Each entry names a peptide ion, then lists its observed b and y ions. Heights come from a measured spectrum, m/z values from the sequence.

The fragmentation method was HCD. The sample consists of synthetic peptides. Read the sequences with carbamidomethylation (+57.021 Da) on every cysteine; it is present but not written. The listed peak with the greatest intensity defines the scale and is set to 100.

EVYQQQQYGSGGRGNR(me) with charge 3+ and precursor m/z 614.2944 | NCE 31
189.135 : 2 y1;
229.118 : 14 b2;
315.675 : 2 y6++;
359.191 : 3 y7++;
387.702 : 19 y8++;
392.182 : 2 b3;
469.234 : 23 y9++;
520.240 : 1 b4;
533.263 : 32 y10++;
597.292 : 61 y11++;
661.321 : 100 y12++;
725.351 : 59 y13++;
774.397 : 1 y8;
806.882 : 81 y14++;
856.417 : 2 y15++

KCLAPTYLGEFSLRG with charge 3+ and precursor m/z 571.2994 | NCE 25
232.140 : 5 y2;
290.166 : 6 y5++;
336.181 : 2 b6++;
345.224 : 8 y3;
354.687 : 2 y6++;
383.198 : 2 y7++;
402.217 : 3 b3;
417.713 : 9 b7++;
432.257 : 25 y4;
439.740 : 14 y8++;
473.254 : 11 b4;
474.255 : 14 b8++;
502.765 : 11 b9++;
567.287 : 5 b10++;
579.325 : 41 y5;
620.322 : 3 y11++;
640.821 : 1 b11++;
671.354 : 22 b6;
708.367 : 18 y6;
765.389 : 100 y7;
834.418 : 65 b7;
878.473 : 11 y8;
947.502 : 6 b8;
1004.523 : 4 b9;
1133.566 : 3 b10

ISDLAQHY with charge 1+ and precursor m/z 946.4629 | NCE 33
201.123 : 6 b2;
316.150 : 47 b3;
319.140 : 100 y2;
429.234 : 6 b4;
447.199 : 8 y3;
500.271 : 15 b5;
518.236 : 15 y4;
628.330 : 8 b6;
631.320 : 10 y5;
746.347 : 4 y6;
765.389 : 15 b7;
833.379 : 4 y7

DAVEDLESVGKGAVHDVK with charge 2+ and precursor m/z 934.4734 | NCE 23
246.181 : 57 y2;
286.140 : 4 b3;
361.208 : 15 y3;
498.267 : 24 y4;
530.209 : 6 b5;
597.336 : 4 y5;
643.293 : 12 b6;
669.872 : 19 y13++;
725.394 : 31 y7;
727.386 : 15 y14++;
772.336 : 18 b7;
811.886 : 100 b16++;
859.368 : 9 b8;
861.421 : 81 b17++;
910.510 : 39 y9;
958.436 : 7 b9;
1009.579 : 6 y10;
1096.611 : 25 y11;
1225.654 : 15 y12;
1370.680 : 6 b14;
1507.739 : 7 b15;
1622.766 : 19 b16

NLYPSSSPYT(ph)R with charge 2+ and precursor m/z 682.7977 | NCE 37
175.119 : 68 y1;
228.134 : 100 b2;
352.144 : 26 y5++;
391.198 : 83 b3;
616.249 : 13 y4;
846.399 : 12 b8;
974.398 : 31 y8

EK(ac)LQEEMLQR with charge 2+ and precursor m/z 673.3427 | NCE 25
175.119 : 19 y1;
300.155 : 46 b2;
303.178 : 31 y2;
413.239 : 21 b3;
416.262 : 26 y3;
467.227 : 9 y7++;
523.769 : 18 y8++;
541.298 : 4 b4;
547.302 : 32 y4;
608.821 : 8 y9++;
670.341 : 4 b5;
676.345 : 39 y5;
799.383 : 4 b6;
805.387 : 75 y6;
930.424 : 4 b7;
933.446 : 92 y7;
1043.508 : 1 b8;
1046.530 : 100 y8;
1171.566 : 3 b9

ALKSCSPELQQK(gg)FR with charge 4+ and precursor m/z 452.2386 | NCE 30
175.119 : 32 y1;
185.128 : 28 b2;
322.187 : 89 y2;
400.255 : 8 b4;
410.725 : 8 y5++;
437.210 : 9 b8++;
467.267 : 6 y6++;
564.325 : 69 y3;
580.315 : 95 y8++;
647.318 : 25 b6;
692.384 : 100 y4;
811.409 : 6 y12++;
820.442 : 56 y5;
873.413 : 26 b8;
933.526 : 47 y6;
1062.569 : 15 y7

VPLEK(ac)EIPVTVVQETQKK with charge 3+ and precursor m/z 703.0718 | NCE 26
147.113 : 16 y1;
197.128 : 28 b2;
310.213 : 4 b3;
369.705 : 4 b6++;
381.211 : 4 y6++;
430.745 : 28 y7++;
439.255 : 12 b4;
474.774 : 12 b8++;
480.280 : 28 y8++;
504.314 : 12 y4;
524.308 : 4 b9++;
530.803 : 36 y9++;
574.832 : 20 b10++;
609.361 : 16 b5;
628.864 : 64 y11++;
633.357 : 24 y5;
685.406 : 16 y12++;
738.403 : 36 b6;
749.927 : 28 y13++;
761.415 : 60 y6;
834.980 : 52 y14++;
851.487 : 100 b7;
860.484 : 64 y7;
899.501 : 52 y15++;
948.540 : 4 b8;
956.044 : 64 y16++;
959.552 : 24 y8;
1004.570 : 24 y17++;
1047.609 : 24 b9;
1060.600 : 48 y9;
1148.656 : 12 b10;
1247.725 : 12 b11;
1256.721 : 36 y11

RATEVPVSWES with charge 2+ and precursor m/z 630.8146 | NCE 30
106.050 : 8 y1;
235.092 : 14 y2;
327.682 : 20 b6++;
377.216 : 7 b7++;
420.732 : 9 b8++;
421.172 : 6 y3;
458.236 : 19 b4;
508.204 : 3 y4;
513.772 : 1 b9++;
557.304 : 100 b5;
578.293 : 4 b10++;
654.357 : 2 b6;
704.325 : 21 y6;
753.425 : 76 b7;
840.457 : 86 b8;
1026.537 : 56 b9;
1155.579 : 2 b10

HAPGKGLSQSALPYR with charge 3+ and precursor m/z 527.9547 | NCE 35
175.119 : 13 y1;
209.103 : 100 b2;
218.121 : 3 y3++;
274.651 : 2 b6++;
331.193 : 3 b7++;
338.182 : 3 y2;
363.178 : 3 b4;
374.709 : 1 b8++;
435.235 : 41 y3;
491.272 : 1 b5;
517.773 : 1 b11++;
548.319 : 15 y4;
610.343 : 7 y11++;
619.356 : 17 y5;
638.854 : 5 y12++;
661.378 : 2 b7;
687.380 : 32 y13++;
706.388 : 33 y6;
722.899 : 6 y14++;
834.447 : 11 y7;
921.479 : 20 y8;
1034.563 : 4 y9;
1091.584 : 14 y10;
1276.701 : 3 y12

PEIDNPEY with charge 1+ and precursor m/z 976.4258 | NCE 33
227.103 : 100 b2;
311.124 : 4 y2;
340.187 : 20 b3;
408.177 : 49 y3;
455.214 : 77 b4;
522.219 : 6 y4;
569.257 : 28 b5;
666.309 : 3 b6;
750.330 : 2 y6;
795.352 : 6 b7

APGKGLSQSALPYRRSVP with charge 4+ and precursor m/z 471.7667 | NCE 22
169.097 : 8 b2;
370.208 : 6 b8++;
437.748 : 6 y7++;
494.290 : 6 y8++;
524.319 : 3 b6;
529.809 : 14 y9++;
572.657 : 89 y16+++;
573.325 : 92 y10++;
605.008 : 100 y17+++;
637.354 : 8 y11++;
765.923 : 6 y14++